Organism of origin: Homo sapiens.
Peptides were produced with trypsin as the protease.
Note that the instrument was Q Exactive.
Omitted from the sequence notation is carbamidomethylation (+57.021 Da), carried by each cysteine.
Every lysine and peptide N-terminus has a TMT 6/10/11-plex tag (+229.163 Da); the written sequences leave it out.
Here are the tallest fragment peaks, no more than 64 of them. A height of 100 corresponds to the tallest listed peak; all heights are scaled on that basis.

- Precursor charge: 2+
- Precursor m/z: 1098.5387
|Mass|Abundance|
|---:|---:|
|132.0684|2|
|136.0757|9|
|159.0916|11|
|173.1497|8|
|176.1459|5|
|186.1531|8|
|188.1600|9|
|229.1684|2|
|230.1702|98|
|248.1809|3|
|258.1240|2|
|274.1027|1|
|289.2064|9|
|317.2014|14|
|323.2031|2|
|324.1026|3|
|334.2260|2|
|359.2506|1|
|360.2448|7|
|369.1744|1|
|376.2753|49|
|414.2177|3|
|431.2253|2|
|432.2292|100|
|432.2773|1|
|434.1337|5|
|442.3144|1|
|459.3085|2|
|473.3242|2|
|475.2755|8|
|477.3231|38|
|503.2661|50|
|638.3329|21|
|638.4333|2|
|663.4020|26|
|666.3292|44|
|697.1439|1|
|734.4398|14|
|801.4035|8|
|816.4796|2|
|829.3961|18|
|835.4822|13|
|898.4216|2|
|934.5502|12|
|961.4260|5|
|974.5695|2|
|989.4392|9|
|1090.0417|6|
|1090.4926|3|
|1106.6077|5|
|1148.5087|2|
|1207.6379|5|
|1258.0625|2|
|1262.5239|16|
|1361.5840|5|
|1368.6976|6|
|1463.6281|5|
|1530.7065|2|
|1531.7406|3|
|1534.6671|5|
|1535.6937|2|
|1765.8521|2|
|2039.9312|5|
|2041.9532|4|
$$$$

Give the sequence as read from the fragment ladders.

With m/z 1098.5387 and charge 2+, the precursor has a neutral mass of 2195.063 Da.

The y ions, taken from the C-terminus, build up from water plus a proton (19.018):
y1 376.2753: +357.2575 = K(+229.16)
y2 477.3231: +101.0478 = T
y3 663.4020: +186.0789 = W
y4 734.4398: +71.0378 = A
y5 835.4822: +101.0424 = T
y6 934.5502: +99.0680 = V
y8 1106.6077: +172.0575 = perhaps D + G (order unknown)
y9 1207.6379: +101.0302 = T
Subtracting the last y ion from MH+: 988.43 = a gap that this step does not resolve

Take a proton (1.007) as the start and read the b series from the N-terminus:
b1 317.2014: +316.1941 = S with the terminal +229.16
b2 432.2292: +115.0278 = D
b3 503.2661: +71.0369 = A
b4 666.3292: +163.0631 = Y
b5 829.3961: +163.0669 = Y
b(n) 1262.5239: +433.1278 = a gap that this step does not resolve
b(n) 1361.5840: +99.0601 = V

From b 829.3961, y 1207.6379 and the neutral mass: 160.04 = C(+57.02)

So far the sequence reads SDAYYCT[172.0575]VTAWTK, with masses in place of the unread parts.

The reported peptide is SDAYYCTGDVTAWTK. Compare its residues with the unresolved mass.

172.0575 Da is GD, whose residues add up to 172.048.
The whole peptide comes to 2195.061 Da, against 2195.063 measured.

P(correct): 0.99
Fragment ions: 136.0757 -> imm(Y), 159.0916 -> imm(W), 230.1702 -> intact tag, 258.1240 -> internal-AW, 274.1027 -> internal-TGD, 289.2064 -> a1, 317.2014 -> b1, 324.1026 -> internal-YC, 359.2506 -> y1-NH3, 376.2753 -> y1, 414.2177 -> b2-H2O, 432.2292 -> b2, 434.1337 -> internal-CTGD, 459.3085 -> y2-H2O, 475.2755 -> a3, 477.3231 -> y2, 503.2661 -> b3, 638.3329 -> a4, 663.4020 -> y3, 666.3292 -> b4, 734.4398 -> y4, 829.3961 -> b5, 835.4822 -> y5, 934.5502 -> y6, 1106.6077 -> y8, 1207.6379 -> y9, 1262.5239 -> b9, 1361.5840 -> b10